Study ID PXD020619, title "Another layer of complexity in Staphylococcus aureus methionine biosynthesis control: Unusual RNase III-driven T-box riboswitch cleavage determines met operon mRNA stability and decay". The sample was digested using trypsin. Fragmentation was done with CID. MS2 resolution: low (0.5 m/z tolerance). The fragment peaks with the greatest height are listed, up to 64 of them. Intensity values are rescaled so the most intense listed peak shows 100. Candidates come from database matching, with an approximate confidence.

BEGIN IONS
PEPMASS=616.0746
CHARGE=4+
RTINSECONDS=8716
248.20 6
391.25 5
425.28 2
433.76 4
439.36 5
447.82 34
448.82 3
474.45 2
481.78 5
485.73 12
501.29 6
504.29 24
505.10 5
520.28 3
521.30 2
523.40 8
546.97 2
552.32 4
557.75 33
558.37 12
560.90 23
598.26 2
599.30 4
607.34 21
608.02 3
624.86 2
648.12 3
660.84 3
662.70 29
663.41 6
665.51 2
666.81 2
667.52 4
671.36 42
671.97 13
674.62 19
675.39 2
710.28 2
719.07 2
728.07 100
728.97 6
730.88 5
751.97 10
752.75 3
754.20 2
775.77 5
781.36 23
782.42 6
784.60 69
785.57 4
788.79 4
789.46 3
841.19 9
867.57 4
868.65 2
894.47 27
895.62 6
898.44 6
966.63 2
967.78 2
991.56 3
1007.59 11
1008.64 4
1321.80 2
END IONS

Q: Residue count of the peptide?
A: Length: 22 residues.

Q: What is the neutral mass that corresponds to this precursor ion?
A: First m/z − 1.00728, then × 4: 2460.269 Da.

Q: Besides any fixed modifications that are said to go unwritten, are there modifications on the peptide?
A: Negative.

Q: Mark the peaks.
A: 248.20 is y2 | 391.25 is b7^2 | 447.82 is b8^2 | 485.73 is y13^3 | 501.29 is y9^2 | 504.29 is b9^2 | 520.28 is b5 | 557.75 is y10^2 | 560.90 is b10^2 | 607.34 is y11^2 | 662.70 is y12-18^2 or y12-17^2 | 667.52 is b6 | 671.36 is y12^2 | 674.62 is b12^2 | 728.07 is y13^2 | 730.88 is b13^2 | 751.97 is y20^3 | 781.36 is b7 | 782.42 is b7+i | 784.60 is y14^2 | 841.19 is y15^2 | 894.47 is b8 | 895.62 is b8+i | 1007.59 is b9 | 1008.64 is b9+i

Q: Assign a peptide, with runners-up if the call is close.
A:
- AHPDVFNILLQVLDDGHLTDTK - 0.99

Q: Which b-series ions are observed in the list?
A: b5, b6, b7, b8, b9, b10, b12 and b13.

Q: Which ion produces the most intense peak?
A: The peak at m/z 728.07 belongs to y13^2, i.e. the last 13 residues (LQVLDDGHLTDTK), charge 2+.

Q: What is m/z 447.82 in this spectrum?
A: m/z 447.82 is identified as b8^2, representing the first 8 residues (AHPDVFNI), charge 2+.